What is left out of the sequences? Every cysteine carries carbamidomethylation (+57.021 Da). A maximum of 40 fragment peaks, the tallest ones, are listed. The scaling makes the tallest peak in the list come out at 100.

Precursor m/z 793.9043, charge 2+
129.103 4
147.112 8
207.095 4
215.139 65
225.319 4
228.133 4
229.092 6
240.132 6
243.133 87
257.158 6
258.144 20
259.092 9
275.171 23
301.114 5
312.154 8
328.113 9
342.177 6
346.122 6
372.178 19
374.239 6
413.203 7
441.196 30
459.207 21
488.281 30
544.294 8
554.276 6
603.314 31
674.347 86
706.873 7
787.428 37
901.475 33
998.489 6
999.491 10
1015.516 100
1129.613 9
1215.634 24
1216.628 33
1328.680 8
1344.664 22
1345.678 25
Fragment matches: 147.112 y(1) +K, 275.171 y(2) +Q, 374.239 y(3) +V, 488.281 y(4) +N, 603.314 y(5) +D, 674.347 y(6) +A, 787.428 y(7) +L, 901.475 y(8) +N, 1015.516 y(9) +N, 1215.634 y(11) +SI, 1344.664 y(12) +E, 243.133 b(2) +LQ[Deamidated], 372.178 b(3) +E, 459.207 b(4) +S, 129.103 y(1)-H2O, 257.158 y(2)-H2O, 258.144 y(2)-NH3, 998.489 y(9)-NH3, 441.196 b(4)-H2O, 554.276 b(5)-H2O, 215.139 a(2), 228.133 internal IN, 229.092 internal NN, 259.092 internal Q[Deamidated]E, 301.114 internal ADN, 328.113 internal Q[Deamidated]ES-H2O, 342.177 internal INN, 346.122 internal Q[Deamidated]ES, 1216.628 y(11) isotope, 1345.678 y(12) isotope
Peptide call: LQ[Deamidated]ESINNLADNVQK (prob. 0.99)
Mods: deamidation on Q2
Elemental formula: C66H111N19O26
Theoretical neutral mass: 1585.7948 Da
Cleavages seen: 12 of 13
Measured neutral mass: 1585.794 Da
Order taken from the database: L1-Q2

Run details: Sample origin: Homo sapiens. For digestion, trypsin was used. Dissociation method: HCD.